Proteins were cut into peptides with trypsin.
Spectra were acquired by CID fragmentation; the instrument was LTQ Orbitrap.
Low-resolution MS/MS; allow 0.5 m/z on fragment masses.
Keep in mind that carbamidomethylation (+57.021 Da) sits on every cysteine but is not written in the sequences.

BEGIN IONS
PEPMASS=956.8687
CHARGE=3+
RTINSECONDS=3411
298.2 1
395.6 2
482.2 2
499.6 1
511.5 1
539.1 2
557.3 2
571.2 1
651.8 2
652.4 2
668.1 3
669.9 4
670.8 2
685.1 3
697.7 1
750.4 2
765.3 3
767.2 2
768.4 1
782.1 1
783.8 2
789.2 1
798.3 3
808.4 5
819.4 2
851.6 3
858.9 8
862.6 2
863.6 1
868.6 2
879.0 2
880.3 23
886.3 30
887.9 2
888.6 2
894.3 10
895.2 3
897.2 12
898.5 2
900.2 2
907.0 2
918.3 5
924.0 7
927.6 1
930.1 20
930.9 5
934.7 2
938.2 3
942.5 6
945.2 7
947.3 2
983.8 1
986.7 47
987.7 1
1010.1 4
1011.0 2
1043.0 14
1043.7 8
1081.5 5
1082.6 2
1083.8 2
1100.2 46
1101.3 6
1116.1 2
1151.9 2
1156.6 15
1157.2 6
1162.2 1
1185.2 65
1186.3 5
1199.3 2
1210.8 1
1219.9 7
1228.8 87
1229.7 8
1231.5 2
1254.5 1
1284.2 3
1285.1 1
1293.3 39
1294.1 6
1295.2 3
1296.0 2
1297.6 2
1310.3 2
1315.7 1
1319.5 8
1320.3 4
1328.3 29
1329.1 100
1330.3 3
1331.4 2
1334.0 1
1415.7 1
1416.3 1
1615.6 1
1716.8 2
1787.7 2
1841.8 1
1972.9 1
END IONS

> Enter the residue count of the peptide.
The peptide has 29 residues.

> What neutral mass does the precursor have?
The expression (m/z − 1.00728) × 3 evaluates to 2867.584 Da.

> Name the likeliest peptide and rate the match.
VLAESGLNIIAATSLTDAAQQVVKAAEGK
P(correct): 0.99

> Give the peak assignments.
808.4 -> y16++, 1716.8 -> y17, 858.9 -> y17++, 894.3 -> y18++, 930.1 -> y19++, 986.7 -> y20++, 1043.0 -> y21++, 1100.2 -> y22++, 1156.6 -> y23++, 1185.2 -> y24++, 1228.8 -> y25++, 1293.3 -> y26++, 1329.1 -> y27++, 886.3 -> y27+++, 924.0 -> y28+++, 1081.5 -> b11, 1284.2 -> y26-H2O++, 482.2 -> b5-H2O, 880.3 -> y27-H2O+++ or b9-NH3, 897.2 -> b9 or b19-H2O++, 1082.6 -> b11 iso1